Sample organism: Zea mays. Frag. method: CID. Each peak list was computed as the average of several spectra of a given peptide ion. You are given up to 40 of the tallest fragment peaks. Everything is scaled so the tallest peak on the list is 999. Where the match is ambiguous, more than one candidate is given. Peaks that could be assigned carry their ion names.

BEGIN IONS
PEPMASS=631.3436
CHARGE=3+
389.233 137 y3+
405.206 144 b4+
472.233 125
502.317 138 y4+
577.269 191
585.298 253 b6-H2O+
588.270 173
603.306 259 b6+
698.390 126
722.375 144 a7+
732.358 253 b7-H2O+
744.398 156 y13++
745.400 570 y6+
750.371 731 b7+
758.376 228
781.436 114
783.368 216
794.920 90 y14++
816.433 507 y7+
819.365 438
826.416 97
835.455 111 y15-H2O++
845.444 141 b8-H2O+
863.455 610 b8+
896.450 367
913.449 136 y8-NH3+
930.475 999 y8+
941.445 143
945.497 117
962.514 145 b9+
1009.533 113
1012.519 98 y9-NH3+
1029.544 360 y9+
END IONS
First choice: FGVTPTFLVNADQIEIK
How sure: very strong, 99%
Modifications: none | Molecular formula: C88H138N20O26 | Matched intensity: 71% | Cleavages seen: 10 of 16 | From protein: Ferredoxin-dependent glutamate synthase, chloroplastic (GLSF, P23225) | Residues the ladder does not order: F1-V3, P5-T6, D12-Q13, E15-K17